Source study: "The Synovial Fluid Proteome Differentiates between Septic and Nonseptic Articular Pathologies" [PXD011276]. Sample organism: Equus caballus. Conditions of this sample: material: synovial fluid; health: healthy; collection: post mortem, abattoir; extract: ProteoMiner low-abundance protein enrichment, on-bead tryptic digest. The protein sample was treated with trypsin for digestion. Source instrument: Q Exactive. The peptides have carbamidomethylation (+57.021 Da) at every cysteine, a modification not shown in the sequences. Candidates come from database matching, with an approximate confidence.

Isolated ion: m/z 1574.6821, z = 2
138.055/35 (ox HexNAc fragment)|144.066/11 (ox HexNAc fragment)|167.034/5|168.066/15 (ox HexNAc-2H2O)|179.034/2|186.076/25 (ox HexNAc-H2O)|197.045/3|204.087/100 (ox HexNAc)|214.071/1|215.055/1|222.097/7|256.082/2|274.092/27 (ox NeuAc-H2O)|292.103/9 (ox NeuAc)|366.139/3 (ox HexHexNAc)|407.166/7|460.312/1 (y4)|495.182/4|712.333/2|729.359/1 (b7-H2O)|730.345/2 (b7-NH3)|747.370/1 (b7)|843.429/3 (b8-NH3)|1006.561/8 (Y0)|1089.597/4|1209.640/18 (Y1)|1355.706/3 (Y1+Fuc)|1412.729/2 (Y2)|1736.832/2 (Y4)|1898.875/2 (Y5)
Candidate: MLN(HexNAc6Hex3Fuc1NeuAc1)TSSLLK
Assignment confidence: good, 90%
Theoretical neutral mass: 3147.3409 Da
Precursor mass error: +2.8 ppm
Matched intensity: 87%
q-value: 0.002
From protein: Clusterin (CLU, Q29482)
Order taken from the database: M1-S5, S6-L7, L8-K9